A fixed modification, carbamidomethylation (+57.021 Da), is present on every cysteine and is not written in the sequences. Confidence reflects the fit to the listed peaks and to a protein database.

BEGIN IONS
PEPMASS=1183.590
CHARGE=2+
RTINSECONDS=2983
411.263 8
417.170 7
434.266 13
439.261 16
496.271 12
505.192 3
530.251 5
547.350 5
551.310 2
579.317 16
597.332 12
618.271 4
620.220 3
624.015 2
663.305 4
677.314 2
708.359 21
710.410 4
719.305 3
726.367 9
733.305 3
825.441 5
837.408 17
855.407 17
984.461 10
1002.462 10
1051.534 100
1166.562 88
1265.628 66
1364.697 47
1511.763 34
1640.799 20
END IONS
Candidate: [Gln->pyro-Glu]-QTLLGTEEFVVDPEDYITSVK
How sure: very high, 99%
Could also be: none found
Chemical formula: C107H164N22O38; Calculated mass: 2365.1577 Da; Share of listed intensity explained: 94%; Bonds covered: 13 of 20; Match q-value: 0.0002
Annotation: 1051.534 [y9] | 1166.562 [y10] | 1265.628 [y11] | 1364.697 [y12] | 1511.763 [y13] | 708.359 [b7-H2O] | 1640.799 [y14] | 855.407 [b8] | 837.408 [b8-H2O] | 439.261 [b4] | 579.317 [b6-H2O] | 434.266 [y4] | 597.332 [b6] | 496.271 [b5] | 1002.462 [b9] | 984.461 [b9-H2O] | 726.367 [b7] | 411.263 [a4] | 825.441 [y7] | 547.350 [y5] | 710.410 [y6] | 505.192 [int. PEDY]

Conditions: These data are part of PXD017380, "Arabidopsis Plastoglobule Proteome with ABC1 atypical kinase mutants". Taxon: Arabidopsis thaliana. Sample details: strain: Col-0; time: 2.5 weeks growth; medium: soil, 16 hour photoperiod. The peptides come from proteins digested with trypsin. Tandem mass spectra were obtained on Q Exactive.